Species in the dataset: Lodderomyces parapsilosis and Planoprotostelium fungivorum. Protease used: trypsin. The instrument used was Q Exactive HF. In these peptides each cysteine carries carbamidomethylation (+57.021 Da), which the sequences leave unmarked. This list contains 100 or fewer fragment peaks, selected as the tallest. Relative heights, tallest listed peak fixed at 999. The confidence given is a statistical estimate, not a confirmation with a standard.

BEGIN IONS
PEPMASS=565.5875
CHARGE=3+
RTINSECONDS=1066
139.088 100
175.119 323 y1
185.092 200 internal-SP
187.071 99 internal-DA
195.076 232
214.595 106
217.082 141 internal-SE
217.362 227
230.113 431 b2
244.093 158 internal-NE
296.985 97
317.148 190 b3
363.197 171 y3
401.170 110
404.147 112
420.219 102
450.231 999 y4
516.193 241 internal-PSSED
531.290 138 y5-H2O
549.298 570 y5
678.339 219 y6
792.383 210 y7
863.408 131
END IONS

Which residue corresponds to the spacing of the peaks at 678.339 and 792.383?
For a gap of 114.044, the match is asparagine (N), with residue mass 114.043.

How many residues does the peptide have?
The peptide has 16 residues.

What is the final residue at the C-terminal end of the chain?
Arginine, written R.

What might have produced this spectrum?
TQSPSSEDANEVSSTR, 0.99

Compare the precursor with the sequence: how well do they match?
With a calculated m/z of 565.5870, the error comes to +0.9 ppm.

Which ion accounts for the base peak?
The signal at m/z 450.231 is annotated y4: the last 4 residues (SSTR), charge 1+.